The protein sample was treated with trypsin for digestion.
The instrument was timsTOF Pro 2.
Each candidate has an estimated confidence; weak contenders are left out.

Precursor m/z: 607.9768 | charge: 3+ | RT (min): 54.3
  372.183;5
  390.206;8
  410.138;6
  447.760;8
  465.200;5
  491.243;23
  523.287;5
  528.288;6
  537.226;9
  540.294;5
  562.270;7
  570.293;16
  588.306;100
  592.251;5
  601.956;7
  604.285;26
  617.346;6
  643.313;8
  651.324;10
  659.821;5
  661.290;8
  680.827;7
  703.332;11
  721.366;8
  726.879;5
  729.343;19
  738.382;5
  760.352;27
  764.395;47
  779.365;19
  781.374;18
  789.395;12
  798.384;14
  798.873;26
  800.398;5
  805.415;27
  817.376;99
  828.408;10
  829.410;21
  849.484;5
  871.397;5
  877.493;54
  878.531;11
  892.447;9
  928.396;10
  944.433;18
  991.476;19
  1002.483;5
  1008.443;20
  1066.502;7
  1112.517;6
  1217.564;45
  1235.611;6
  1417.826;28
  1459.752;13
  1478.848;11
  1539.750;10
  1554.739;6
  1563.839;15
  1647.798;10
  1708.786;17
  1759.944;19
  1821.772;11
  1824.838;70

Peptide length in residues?
Length: 17 residues.

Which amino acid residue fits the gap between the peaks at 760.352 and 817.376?
A gap of 57.024 fits glycine (G), residue mass 57.021.

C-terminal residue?
Residue: arginine (R).

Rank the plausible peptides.
IIKDFM(ox)IQGGDPTGTGR
Estimated confidence: confident, 99%

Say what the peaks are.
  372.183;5 ?
  390.206;8 y_4
  410.138;6 internal-DFM(ox)
  447.760;8 ?
  465.200;5 ?
  491.243;23 ?
  523.287;5 ?
  528.288;6 ?
  537.226;9 ?
  540.294;5 ?
  562.270;7 ?
  570.293;16 y_6-H2O
  588.306;100 y_6
  592.251;5 ?
  601.956;7 ?
  604.285;26 ?
  617.346;6 ?
  643.313;8 ?
  651.324;10 ?
  659.821;5 ?
  661.290;8 ?
  680.827;7 ?
  703.332;11 y_7
  721.366;8 ?
  726.879;5 ?
  729.343;19 ?
  738.382;5 ?
  760.352;27 y_8
  764.395;47 b_6
  779.365;19 ?
  781.374;18 ?
  789.395;12 ?
  798.384;14 ?
  798.873;26 ?
  800.398;5 ?
  805.415;27 ?
  817.376;99 y_9
  828.408;10 ?
  829.410;21 ?
  849.484;5 ?
  871.397;5 ?
  877.493;54 ?
  878.531;11 ?
  892.447;9 ?
  928.396;10 y_10-NH3
  944.433;18 ?
  991.476;19 ?
  1002.483;5 ?
  1008.443;20 ?
  1066.502;7 ?
  1112.517;6 ?
  1217.564;45 b_11-NH3
  1235.611;6 ?
  1417.826;28 ?
  1459.752;13 ?
  1478.848;11 ?
  1539.750;10 ?
  1554.739;6 ?
  1563.839;15 ?
  1647.798;10 b_16
  1708.786;17 ?
  1759.944;19 ?
  1821.772;11 ?
  1824.838;70 ?

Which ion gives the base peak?
The annotation at m/z 588.306 is y_6, which stands for the last 6 residues (PTGTGR), charge 1+.